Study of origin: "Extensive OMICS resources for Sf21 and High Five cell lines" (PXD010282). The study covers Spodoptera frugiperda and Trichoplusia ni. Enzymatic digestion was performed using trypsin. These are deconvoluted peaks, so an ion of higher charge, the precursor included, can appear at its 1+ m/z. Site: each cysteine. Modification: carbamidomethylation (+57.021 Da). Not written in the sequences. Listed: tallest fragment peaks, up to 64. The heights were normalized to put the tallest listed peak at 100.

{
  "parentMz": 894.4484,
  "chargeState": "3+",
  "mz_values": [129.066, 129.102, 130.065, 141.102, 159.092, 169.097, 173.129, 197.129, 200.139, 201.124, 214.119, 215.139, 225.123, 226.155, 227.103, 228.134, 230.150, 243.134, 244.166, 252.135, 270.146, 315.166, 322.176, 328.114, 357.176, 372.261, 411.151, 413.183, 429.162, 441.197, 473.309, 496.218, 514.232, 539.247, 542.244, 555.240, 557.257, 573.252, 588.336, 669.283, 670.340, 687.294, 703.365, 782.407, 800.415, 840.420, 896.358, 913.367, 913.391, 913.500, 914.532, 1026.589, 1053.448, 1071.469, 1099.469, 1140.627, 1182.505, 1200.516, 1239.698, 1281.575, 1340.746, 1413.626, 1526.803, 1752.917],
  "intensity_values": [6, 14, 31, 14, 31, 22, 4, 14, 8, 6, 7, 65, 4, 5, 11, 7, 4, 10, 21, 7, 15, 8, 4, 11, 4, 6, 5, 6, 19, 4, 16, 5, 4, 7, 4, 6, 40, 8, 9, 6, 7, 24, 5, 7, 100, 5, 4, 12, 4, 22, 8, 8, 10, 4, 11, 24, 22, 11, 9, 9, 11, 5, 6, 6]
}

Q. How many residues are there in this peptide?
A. The peptide is 24 residues long.

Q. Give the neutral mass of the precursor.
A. Evaluating 3 × (m/z − 1.00728) gives 2680.323 Da.

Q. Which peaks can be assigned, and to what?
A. y1-H2O (129.102); internal PA-CO (141.102); immonium W (159.092); internal PA (169.097); internal TV-CO (173.129); internal NI-CO (200.139); internal TV (201.124); internal VN (214.119); a2 (215.139); b2-H2O (225.123); y2-H2O (226.155); internal PE (227.103); internal NI (228.134); internal TK (230.150); b2 (243.134); y2 (244.166); internal PAT-H2O (252.135); internal PAT (270.146); internal TVN (315.166); b3-H2O (322.176); internal PDD (328.114); internal PATS (357.176); y3 (372.261); internal PEW (413.183); internal PDDT (429.162); internal LPDD (441.197); y4 (473.309); internal PEWT (514.232); internal PDDTK (557.257); internal PATSSE (573.252); y5 (588.336); y6 (703.365); y7-H2O (782.407); y7 (800.415); y8 (913.500); y9 (1026.589); y10 (1140.627); y11 (1239.698); y12 (1340.746); y15 (1752.917)

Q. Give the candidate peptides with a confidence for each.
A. EIPATSSENPEWTVNILPDDTKPK [very high]

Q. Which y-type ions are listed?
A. y2, y3, y4, y5, y6, y7, y8, y9, y10, y11, y12 and y15.

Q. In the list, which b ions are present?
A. b2.

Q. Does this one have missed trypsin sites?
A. No missed sites.